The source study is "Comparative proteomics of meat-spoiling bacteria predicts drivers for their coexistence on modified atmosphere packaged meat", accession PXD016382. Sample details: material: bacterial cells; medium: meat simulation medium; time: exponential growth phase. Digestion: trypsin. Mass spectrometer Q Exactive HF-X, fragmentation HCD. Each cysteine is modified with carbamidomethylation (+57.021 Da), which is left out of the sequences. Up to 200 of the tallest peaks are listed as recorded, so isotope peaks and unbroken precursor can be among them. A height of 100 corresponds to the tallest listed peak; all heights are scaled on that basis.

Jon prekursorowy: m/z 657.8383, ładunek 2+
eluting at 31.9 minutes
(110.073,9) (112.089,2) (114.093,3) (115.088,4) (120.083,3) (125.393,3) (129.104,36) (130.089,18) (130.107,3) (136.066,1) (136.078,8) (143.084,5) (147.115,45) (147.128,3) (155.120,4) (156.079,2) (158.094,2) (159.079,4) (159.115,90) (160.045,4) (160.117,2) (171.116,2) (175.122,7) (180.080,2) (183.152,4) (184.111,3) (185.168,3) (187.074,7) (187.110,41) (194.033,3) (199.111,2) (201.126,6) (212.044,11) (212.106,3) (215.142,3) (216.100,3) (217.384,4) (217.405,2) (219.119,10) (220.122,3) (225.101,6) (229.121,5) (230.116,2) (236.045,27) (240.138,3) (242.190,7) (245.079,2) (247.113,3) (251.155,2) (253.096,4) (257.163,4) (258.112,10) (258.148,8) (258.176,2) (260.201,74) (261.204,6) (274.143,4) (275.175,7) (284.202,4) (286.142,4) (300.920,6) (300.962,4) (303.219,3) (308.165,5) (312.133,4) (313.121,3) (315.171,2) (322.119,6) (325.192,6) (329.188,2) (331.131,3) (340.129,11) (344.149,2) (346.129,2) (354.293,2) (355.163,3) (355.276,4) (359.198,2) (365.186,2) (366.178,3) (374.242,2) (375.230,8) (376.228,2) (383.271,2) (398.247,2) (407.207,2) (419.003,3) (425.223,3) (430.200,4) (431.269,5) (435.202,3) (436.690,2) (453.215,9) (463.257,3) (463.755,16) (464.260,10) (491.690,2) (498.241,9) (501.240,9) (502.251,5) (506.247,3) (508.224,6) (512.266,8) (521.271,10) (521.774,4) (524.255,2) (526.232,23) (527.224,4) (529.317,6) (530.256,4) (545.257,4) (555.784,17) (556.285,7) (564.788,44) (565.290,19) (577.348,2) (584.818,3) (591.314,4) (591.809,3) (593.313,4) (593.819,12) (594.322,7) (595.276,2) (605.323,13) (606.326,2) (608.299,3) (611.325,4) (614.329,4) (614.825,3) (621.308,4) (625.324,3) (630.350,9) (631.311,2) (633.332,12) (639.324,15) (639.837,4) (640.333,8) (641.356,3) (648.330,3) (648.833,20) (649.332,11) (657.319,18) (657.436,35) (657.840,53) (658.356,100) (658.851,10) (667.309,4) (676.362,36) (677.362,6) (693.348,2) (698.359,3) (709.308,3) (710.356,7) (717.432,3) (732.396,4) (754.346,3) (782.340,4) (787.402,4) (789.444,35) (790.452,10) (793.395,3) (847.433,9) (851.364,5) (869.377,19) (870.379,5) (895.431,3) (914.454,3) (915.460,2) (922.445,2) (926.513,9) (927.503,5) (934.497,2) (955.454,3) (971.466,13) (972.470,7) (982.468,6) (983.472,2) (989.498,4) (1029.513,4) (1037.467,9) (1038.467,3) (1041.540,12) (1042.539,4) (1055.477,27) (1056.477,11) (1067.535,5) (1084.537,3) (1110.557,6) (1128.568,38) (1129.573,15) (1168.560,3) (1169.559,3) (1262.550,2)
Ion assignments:
147.115: y1 +K
260.201: y2 +I
375.230: y3 +D
605.323: y5 +TE
676.362: y6 +A
789.444: y7 +I
926.513: y8 +H
463.755: y8²⁺
1041.540: y9 +N[Deamidated]
521.271: y9²⁺
1128.568: y10 +S
564.788: y10²⁺
614.329: y11²⁺ +V
187.110: b2 +SV
274.143: b3 +S
526.232: b5 +N[Deamidated]H
639.324: b6 +I
710.356: b7 +A
1055.477: b10 +TED
1168.560: b11 +I
129.104: y1-H2O
130.089: y1-NH3
242.190: y2-H2O
512.266: y9-H2O²⁺
1110.557: y10-H2O
555.784: y10-H2O²⁺
508.224: b5-H2O
621.308: b6-H2O
793.395: b8-H2O
922.445: b9-H2O
1037.467: b10-H2O
159.115: a2
498.241: a5
611.325: a6
648.833: parent-H2O²⁺
657.840: parent²⁺
201.126: DI-CO internal
225.101: N[Deamidated]H-CO internal
229.121: DI internal
245.079: ED internal
251.155: HI internal
253.096: N[Deamidated]H internal
322.119: SN[Deamidated]H-H2O internal
340.129: SN[Deamidated]H internal
346.129: TED internal
453.215: SN[Deamidated]HI internal
110.073: immonium H
130.107: y1-H2O+i
160.117: a2+i
261.204: y2+i
464.260: y8²⁺+i
521.774: y9²⁺+i
556.285: y10-H2O²⁺+i
565.290: y10²⁺+i
606.326: y5+i
614.825: y11²⁺+i
640.333: b6+i
649.332: parent-H2O²⁺+i
677.362: y6+i
790.452: y7+i
1038.467: b10-H2O+i
1042.539: y9+i
1056.477: b10+i
1129.573: y10+i
1169.559: b11+i
Peptide: SVSN[Deamidated]HIATEDIK (near certain)
Mods: deamidation on N4
Formula: C55H91N15O22
Calculated monoisotopic mass: 1313.6463 Da
Precursor error: +12.0 ppm
Protein's organism: Carnobacterium maltaromaticum
Precursor neutral mass: 1313.662 Da